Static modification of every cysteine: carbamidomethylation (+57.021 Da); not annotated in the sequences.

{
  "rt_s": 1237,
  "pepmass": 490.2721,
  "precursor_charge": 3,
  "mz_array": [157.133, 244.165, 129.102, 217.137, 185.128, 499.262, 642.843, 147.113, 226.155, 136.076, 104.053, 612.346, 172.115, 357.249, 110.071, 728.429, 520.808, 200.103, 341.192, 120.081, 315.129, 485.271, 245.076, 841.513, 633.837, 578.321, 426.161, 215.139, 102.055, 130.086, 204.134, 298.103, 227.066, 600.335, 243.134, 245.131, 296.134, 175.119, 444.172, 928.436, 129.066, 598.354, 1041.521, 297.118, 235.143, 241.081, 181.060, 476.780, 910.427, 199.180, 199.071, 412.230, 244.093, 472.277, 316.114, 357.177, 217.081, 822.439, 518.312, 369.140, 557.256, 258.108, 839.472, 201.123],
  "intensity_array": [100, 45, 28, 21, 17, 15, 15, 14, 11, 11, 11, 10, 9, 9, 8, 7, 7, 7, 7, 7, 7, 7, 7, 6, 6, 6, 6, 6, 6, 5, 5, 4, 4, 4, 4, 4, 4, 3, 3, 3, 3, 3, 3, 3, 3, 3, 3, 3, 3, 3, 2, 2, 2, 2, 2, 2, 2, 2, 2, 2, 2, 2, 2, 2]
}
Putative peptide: AIEDAQLKQDLPK (0.99)
Modified residues: none
Precursor error: +0.8 ppm
Intensity explained: 67%
Bonds covered: 10 of 12
Organism: Aliivibrio salmonicida
Observed mass: 1467.794 Da
Residues the ladder does not order: A1-I2, A5-Q6
Fragment annotation:
147.113 → y1
244.165 → y2
357.249 → y3
472.277 → y4
600.335 → y5
728.429 → y6
841.513 → y7
520.808 → y9++
578.321 → y10++
642.843 → y11++
185.128 → b2
129.102 → y1-H2O
130.086 → y1-NH3
226.155 → y2-H2O
476.780 → y8-NH3++
633.837 → y11-H2O++
157.133 → a2
200.103 → internal AQ
215.139 → internal IE-CO
217.081 → internal ED-CO
227.066 → internal ED-H2O
243.134 → internal IE
244.093 → internal QD
245.076 → internal ED
298.103 → internal EDA-H2O
315.129 → internal DAQ
316.114 → internal EDA
357.177 → internal QDL
444.172 → internal EDAQ
485.271 → internal LKQD
102.055 → Imm-E
Apparently also in the isolation window: MLEEQNLISAHGK/3 at m/z 490.59, with y2 204.134, b2 245.131, y3 341.192, y4 412.230, y5 499.262, y6 612.346, y8 839.472

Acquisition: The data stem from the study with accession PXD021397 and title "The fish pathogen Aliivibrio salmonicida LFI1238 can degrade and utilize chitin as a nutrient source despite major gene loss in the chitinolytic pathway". Species sampled: Aliivibrio salmonicida LFI1238. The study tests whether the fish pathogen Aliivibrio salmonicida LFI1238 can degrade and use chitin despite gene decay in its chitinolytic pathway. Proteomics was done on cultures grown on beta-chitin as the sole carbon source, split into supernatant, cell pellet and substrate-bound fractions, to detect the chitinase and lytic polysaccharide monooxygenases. Recorded for this sample: strain: LFI1238; medium: minimal medium with 1% beta-chitin as sole carbon source; time: mid-exponential phase. Cleaved with trypsin. Recorded with HCD fragmentation (instrument: Q Exactive).